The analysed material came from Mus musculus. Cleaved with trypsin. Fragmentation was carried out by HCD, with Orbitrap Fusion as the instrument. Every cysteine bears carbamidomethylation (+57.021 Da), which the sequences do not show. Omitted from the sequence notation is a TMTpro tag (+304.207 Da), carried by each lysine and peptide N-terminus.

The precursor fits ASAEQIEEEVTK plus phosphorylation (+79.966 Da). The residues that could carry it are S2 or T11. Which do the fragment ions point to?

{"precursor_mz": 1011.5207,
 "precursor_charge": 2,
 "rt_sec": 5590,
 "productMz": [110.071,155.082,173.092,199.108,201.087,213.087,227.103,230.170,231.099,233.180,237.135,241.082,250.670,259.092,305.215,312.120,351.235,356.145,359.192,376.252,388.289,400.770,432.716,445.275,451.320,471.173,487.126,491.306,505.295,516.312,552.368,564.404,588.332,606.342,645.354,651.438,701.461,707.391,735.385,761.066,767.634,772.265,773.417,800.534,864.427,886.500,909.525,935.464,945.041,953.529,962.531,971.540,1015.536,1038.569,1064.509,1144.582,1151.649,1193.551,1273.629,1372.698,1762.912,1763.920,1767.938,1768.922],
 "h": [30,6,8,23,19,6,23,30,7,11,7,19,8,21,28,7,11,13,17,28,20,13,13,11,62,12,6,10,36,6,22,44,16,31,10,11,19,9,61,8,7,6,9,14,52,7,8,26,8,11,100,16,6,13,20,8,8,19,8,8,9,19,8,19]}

The peptide is AS(ph)AEQIEEEVTK, with the modification on S2. y2 at 552.368, y3 at 651.438 and y6 at 1038.569 can be explained by S2 but not by T11.

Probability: 0.99
Fragment assignments:
p-H3PO4++ 962.531
y1 451.320
b1 376.252
intact tag 305.215
y2 552.368
y6 1038.569
y3 651.438
b2-H3PO4 445.275
b4-H3PO4 645.354
b5-H3PO4 773.417
b9-H3PO4 1273.629
b10-H3PO4 1372.698
y7 1151.649
y5 909.525
b8-H3PO4 1144.582
b6-H3PO4 886.500
b7-H3PO4 1015.536
b3-H3PO4 516.312